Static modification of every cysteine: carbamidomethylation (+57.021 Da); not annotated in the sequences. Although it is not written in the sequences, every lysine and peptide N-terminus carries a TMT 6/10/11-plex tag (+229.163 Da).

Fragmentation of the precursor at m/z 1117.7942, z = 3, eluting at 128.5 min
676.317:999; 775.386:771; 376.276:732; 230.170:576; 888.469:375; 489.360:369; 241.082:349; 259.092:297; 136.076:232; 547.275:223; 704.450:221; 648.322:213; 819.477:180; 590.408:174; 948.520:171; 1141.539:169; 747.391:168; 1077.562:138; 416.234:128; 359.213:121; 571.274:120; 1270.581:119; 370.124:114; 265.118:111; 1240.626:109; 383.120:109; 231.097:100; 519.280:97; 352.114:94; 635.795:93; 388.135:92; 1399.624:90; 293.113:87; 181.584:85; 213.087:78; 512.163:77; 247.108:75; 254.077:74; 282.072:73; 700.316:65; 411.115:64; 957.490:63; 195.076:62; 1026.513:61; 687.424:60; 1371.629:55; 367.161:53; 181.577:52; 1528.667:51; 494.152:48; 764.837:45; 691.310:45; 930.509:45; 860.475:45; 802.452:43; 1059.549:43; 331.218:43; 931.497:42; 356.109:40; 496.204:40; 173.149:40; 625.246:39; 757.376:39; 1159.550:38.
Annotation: 376.276 y1, 489.360 y2, 590.408 y3, 704.450 y4, 819.477 y5, 948.520 y6, 1077.562 y7, 1240.626 y8, 359.213 b1, 416.234 b2, 547.275 b3, 676.317 b4, 775.386 b5, 888.469 b6, 687.424 y4-NH3, 802.452 y5-NH3, 930.509 y6-H2O, 931.497 y6-NH3, 1059.549 y7-H2O, 757.376 b5-H2O, 957.490 b7-H3PO4, 331.218 a1, 519.280 a3, 648.322 a4, 747.391 a5, 860.475 a6, 231.097 int(EE-CO), 241.082 int(EE-H2O), 259.092 int(EE), 265.118 int(EY-CO), 293.113 int(EY), 370.124 int(EEE-H2O), 388.135 int(EEE), 136.076 imm. Y, 230.170 whole tag
Assignment: EGMEVLS(+79.97)S(+79.97)DEEEEEEYEEDNTLK
Chance of being right: 75%
Other contenders: EGMEVLSS(+79.97)DEEEEEEY(+79.97)EEDNTLK (15%); EGMEVLS(+79.97)SDEEEEEEY(+79.97)EEDNTLK (10%)
Protein: Acidic leucine-rich nuclear phosphoprotein 32-related protein (PF14_0257, Q8ILI6) | Protein positions: 168-190 | Precursor neutral mass: 3350.361 Da

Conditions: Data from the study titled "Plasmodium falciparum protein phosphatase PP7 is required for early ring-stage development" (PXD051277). The sample is from Plasmodium falciparum 3D7. Sample details: strain: 3D7 DiCre PP7-HA:loxP; material: schizonts (saponin-lysed parasite pellet); medium: RPMI 1640 with Albumax II in human erythrocytes; extract: SMOAC phosphopeptide enrichment, basic reversed-phase fractionation; tmt channels: vehicle (DMSO) vs rapamycin-induced PP7 disruption, 5 each; fraction: fraction 4. enzyme=trypsin. Instrument used: Orbitrap Eclipse. Fragmentation used: HCD.